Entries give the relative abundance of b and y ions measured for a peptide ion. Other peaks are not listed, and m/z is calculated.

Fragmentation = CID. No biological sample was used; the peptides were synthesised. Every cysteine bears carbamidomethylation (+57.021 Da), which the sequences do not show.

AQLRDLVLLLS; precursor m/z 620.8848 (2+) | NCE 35
219.134:3.0 [y2] 332.218:2.0 [y3] 445.302:3.0 [y4] 455.279:5.0 [b8²⁺] 469.288:1.0 [b4]
511.821:69.0 [b9²⁺] 568.364:100.0 [b10²⁺] 584.315:1.0 [b5] 585.366:2.0 [y10²⁺] 796.468:7.0 [b7]
909.552:10.0 [b8] 1022.636:21.0 [b9]

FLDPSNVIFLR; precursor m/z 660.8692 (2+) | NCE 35
261.160:19.0 [b2] 288.203:4.0 [y2] 376.187:38.0 [b3] 381.237:1.0 [y6²⁺] 435.271:19.0 [y3]
473.239:22.0 [b4] 530.793:52.0 [y9²⁺] 548.355:24.0 [y4] 560.271:4.0 [b5] 587.335:5.0 [y10²⁺]
647.424:5.0 [y5] 674.314:3.0 [b6] 761.467:4.0 [y6] 773.383:10.0 [b7] 848.499:5.0 [y7]
886.467:13.0 [b8] 945.552:100.0 [y8] 1033.535:4.0 [b9] 1060.579:88.0 [y9] 1146.619:6.0 [b10]
1173.663:2.0 [y10]

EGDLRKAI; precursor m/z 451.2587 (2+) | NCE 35
203.139:16.7 [y2] 300.713:41.7 [y5²⁺] 350.193:8.3 [b6²⁺] 358.227:8.3 [y6²⁺] 385.711:100.0 [b7²⁺]
386.737:66.7 [y7²⁺] 600.419:25.0 [y5] 699.378:16.7 [b6] 770.416:8.3 [b7]

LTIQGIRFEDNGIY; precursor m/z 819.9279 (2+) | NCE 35
456.282:2.0 [b4] 466.230:2.0 [y4] 513.303:2.0 [b5] 581.257:4.0 [y5] 587.317:2.0 [b10²⁺]
626.387:5.0 [b6] 644.338:5.0 [b11²⁺] 656.320:8.0 [y11²⁺] 672.849:95.0 [b12²⁺] 710.299:2.0 [y6]
712.862:9.0 [y12²⁺] 729.391:100.0 [b13²⁺] 782.488:14.0 [b7] 857.368:5.0 [y7] 929.557:6.0 [b8]
1013.469:17.0 [y8] 1058.599:19.0 [b9] 1126.553:4.0 [y9] 1173.626:10.0 [b10] 1183.574:11.0 [y10]
1287.669:8.0 [b11] 1311.633:4.0 [y11] 1344.691:15.0 [b12] 1457.775:2.0 [b13]

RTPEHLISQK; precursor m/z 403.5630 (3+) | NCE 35
129.582:5.0 [b2²⁺] 147.113:6.0 [y1] 258.156:5.0 [b2] 275.171:2.0 [y2] 294.689:3.0 [y5²⁺]
311.159:100.0 [b5²⁺] 355.209:2.0 [b3] 362.203:18.0 [y3] 363.219:18.0 [y6²⁺] 367.701:44.0 [b6²⁺]
424.243:17.0 [b7²⁺] 427.740:4.0 [y7²⁺] 467.759:12.0 [b8²⁺] 475.287:53.0 [y4] 476.267:19.0 [y8²⁺]
484.251:35.0 [b4] 526.790:2.0 [y9²⁺] 531.788:10.0 [b9²⁺] 588.372:37.0 [y5] 621.310:22.0 [b5]
734.394:3.0 [b6] 847.478:1.0 [b7]

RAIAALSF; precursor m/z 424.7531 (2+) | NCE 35
166.086:51.0 [y1] 253.118:66.0 [y2] 298.698:3.0 [b6²⁺] 341.230:3.0 [b3] 342.214:29.0 [b7²⁺]
366.202:17.0 [y3] 412.267:5.0 [b4] 437.239:3.0 [y4] 483.304:24.0 [b5] 508.277:2.0 [y5]
596.388:94.0 [b6] 683.420:100.0 [b7]

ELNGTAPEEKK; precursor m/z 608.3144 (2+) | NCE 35
243.134:11.0 [b2] 275.208:7.0 [y2] 315.676:4.0 [y5²⁺] 351.195:2.0 [y6²⁺] 357.177:4.0 [b3]
401.719:2.0 [y7²⁺] 404.250:5.0 [y3] 414.198:3.0 [b4] 430.230:22.0 [y8²⁺] 487.251:100.0 [y9²⁺]
515.246:5.0 [b5] 533.293:5.0 [y4] 535.262:14.0 [b10²⁺] 543.793:36.0 [y10²⁺] 586.283:29.0 [b6]
630.346:15.0 [y5] 683.336:1.0 [b7] 701.383:7.0 [y6] 802.430:3.0 [y7] 812.378:3.0 [b8]
859.452:18.0 [y8] 941.421:9.0 [b9] 973.495:18.0 [y9] 1069.516:14.0 [b10] 1086.579:1.0 [y10]

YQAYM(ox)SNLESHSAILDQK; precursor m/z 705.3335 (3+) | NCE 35
275.171:6.0 [y2] 292.129:9.0 [b2] 363.166:3.0 [b3] 456.251:1.0 [y8²⁺] 499.767:2.0 [y9²⁺]
503.282:2.0 [y4] 564.288:3.0 [y10²⁺] 616.366:1.0 [y5] 673.265:4.0 [b5] 677.852:3.0 [y12²⁺]
687.404:7.0 [y6] 721.368:2.0 [y13²⁺] 749.817:2.0 [b13²⁺] 774.436:2.0 [y7] 794.885:9.0 [y14²⁺]
806.359:2.0 [b14²⁺] 876.417:22.0 [y15²⁺] 911.936:100.0 [y16²⁺] 920.415:10.0 [b16²⁺] 975.965:2.0 [y17²⁺]
1127.569:1.0 [y10]

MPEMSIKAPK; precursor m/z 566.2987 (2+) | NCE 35
229.101:3.0 [b2] 244.166:34.0 [y2] 409.201:1.0 [b7²⁺] 443.298:2.0 [y4] 444.720:6.0 [b8²⁺]
452.252:8.0 [y8²⁺] 493.246:1.0 [b9²⁺] 500.778:16.0 [y9²⁺] 556.382:13.0 [y5] 689.300:8.0 [b6]
817.395:1.0 [b7] 888.432:100.0 [b8] 903.497:13.0 [y8] 985.485:18.0 [b9] 1000.550:1.0 [y9]